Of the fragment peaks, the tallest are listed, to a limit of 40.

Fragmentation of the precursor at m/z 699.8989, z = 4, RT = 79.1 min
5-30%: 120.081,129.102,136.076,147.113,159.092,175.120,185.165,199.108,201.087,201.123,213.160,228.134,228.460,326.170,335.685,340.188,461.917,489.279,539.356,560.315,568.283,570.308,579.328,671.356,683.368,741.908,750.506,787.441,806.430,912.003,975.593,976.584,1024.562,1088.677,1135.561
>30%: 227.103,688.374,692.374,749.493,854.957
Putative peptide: KPLLSPIPELPEVPEMTPSIPSIRR, 0.90
Elemental formula: C127H214N32O36S
Calculated monoisotopic mass: 2795.5619 Da
Error: +1.6 ppm
Explained intensity: 60%
Backbone bonds with an ion: 9 of 24
From protein: Cell division cycle-associated protein 2 (CDCA2, Q69YH5)
Measured neutral mass: 2795.566 Da
Residues the ladder does not order: K1-S5, P6-I7, P8-E9, P14-E15, M16-R24
Explained peaks:
175.120,y1+
199.108,int TP
201.123,int LS
227.103,int PE
326.170,int PEV
340.188,int IPE
461.917,y12+++
539.356,b5+
570.308,y15+++
579.328,y10++
683.368,y18+++
692.374,y12++
741.908,y13++
749.493,b7+
806.430,y14++
854.957,y15++
975.593,b9+
1088.677,b10+

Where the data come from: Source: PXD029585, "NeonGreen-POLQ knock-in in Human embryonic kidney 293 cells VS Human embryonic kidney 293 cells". The sample analysed here came from Homo sapiens. Pull-down of endogenously NeonGreen-tagged DNA polymerase theta (Polθ) from nuclear extracts of HEK-293T knock-in cells to identify its binding partners, compared with the same beads incubated in extracts of untagged parental HEK cells. The study addresses how Polθ repairs DNA double-strand breaks in mitosis and interacts with homologous recombination proteins; three independent experiments were analysed. Protein cleavage by trypsin. The spectra come from Orbitrap Exploris 480, and fragmentation was by HCD.